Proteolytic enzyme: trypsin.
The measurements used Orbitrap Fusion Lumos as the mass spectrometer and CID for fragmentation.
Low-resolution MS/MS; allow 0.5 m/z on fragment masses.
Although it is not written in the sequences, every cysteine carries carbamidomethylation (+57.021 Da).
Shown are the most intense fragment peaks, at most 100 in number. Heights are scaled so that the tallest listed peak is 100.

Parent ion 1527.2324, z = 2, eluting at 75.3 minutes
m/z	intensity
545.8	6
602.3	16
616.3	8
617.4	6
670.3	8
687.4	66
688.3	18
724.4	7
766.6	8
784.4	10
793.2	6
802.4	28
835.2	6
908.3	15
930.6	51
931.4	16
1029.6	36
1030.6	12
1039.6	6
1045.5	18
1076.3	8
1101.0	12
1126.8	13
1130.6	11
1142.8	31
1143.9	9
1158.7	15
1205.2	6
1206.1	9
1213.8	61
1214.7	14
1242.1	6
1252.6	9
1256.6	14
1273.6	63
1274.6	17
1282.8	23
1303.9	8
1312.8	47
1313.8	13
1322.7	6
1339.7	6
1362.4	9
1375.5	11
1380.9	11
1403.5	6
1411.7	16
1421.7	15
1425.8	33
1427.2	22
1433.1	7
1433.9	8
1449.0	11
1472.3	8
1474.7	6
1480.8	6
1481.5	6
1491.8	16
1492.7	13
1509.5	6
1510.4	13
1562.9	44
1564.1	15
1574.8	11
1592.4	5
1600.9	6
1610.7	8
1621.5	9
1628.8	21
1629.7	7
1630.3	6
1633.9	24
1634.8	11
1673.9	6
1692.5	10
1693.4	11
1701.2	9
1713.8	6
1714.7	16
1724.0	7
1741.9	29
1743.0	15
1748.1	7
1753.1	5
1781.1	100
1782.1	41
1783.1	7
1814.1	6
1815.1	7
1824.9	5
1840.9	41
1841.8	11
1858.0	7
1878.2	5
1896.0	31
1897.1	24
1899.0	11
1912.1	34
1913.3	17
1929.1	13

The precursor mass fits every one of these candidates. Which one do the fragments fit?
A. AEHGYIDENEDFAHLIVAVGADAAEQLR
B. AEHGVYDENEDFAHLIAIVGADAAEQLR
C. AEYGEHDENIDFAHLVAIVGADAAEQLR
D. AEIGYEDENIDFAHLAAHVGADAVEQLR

It is C, AEYGEHDENIDFAHLVAIVGADAAEQLR.

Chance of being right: 99%
Annotation: {"616.3": "y5", "930.6": "y9", "1029.6": "y10", "1142.8": "y11", "1213.8": "y12", "1312.8": "y13", "1425.8": "y14", "1562.9": "y15", "1633.9": "y16", "1781.1": "y17", "1896.0": "y18", "1252.6": "y23^2", "1045.5": "b9", "1158.7": "b10", "1273.6": "b11", "1628.8": "b14", "1741.9": "b15", "1840.9": "b16", "1912.1": "b17", "784.4": "b7-H2O", "1256.6": "b11-NH3", "1403.5": "b12-NH3", "1474.7": "b13-NH3", "1610.7": "b14-H2O", "1130.6": "a10", "1713.8": "a15", "687.4": "b6 or y6", "802.4": "b7 or y7", "1126.8": "y21^2 or b21^2", "1491.8": "b13 or y27^2", "1030.6": "y10 M+1", "1143.9": "y11 M+1", "1214.7": "y12 M+1", "1274.6": "b11 M+1", "1313.8": "y13 M+1", "1564.1": "y15 M+1", "1629.7": "b14 M+1", "1634.8": "y16 M+1", "1743.0": "b15 M+1", "1782.1": "y17 M+1", "1841.8": "b16 M+1", "1897.1": "y18 M+1", "1913.3": "b17 M+1"}